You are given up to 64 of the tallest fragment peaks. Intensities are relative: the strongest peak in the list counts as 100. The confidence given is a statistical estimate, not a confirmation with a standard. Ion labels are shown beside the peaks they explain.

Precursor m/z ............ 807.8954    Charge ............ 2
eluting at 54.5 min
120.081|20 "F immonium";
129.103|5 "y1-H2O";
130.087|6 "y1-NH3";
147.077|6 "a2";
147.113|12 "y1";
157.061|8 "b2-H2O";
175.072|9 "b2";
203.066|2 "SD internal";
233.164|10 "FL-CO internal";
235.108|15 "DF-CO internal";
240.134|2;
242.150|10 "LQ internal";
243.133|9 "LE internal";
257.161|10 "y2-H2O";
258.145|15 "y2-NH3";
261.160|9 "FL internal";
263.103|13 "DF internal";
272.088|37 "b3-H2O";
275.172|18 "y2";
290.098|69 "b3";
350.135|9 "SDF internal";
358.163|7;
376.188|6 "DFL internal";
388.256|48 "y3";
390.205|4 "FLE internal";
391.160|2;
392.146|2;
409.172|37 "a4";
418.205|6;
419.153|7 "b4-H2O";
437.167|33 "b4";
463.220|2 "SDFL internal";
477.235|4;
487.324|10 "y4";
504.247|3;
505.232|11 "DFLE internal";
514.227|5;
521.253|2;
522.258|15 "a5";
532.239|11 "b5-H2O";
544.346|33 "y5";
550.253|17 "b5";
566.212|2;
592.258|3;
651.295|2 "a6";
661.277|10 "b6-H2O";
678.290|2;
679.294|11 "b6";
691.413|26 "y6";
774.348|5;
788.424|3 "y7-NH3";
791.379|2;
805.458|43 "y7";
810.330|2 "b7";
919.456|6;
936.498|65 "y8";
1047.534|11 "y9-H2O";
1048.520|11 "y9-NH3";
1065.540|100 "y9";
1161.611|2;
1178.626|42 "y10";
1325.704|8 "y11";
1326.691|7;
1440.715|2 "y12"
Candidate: SSDFLEMNFGVLQK
Match confidence: 0.99
Other possibilities: nothing close
Modified residues: none
Elemental formula: C72H111N17O23S
Monoisotopic mass: 1613.7759 Da
Intensity explained: 93%
Bond coverage: 12 of 13
Species: Homo sapiens
Precursor neutral mass: 1613.776 Da

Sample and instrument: Source species: Homo sapiens. Proteins were subjected to digestion with trypsin. The fragments were produced by HCD.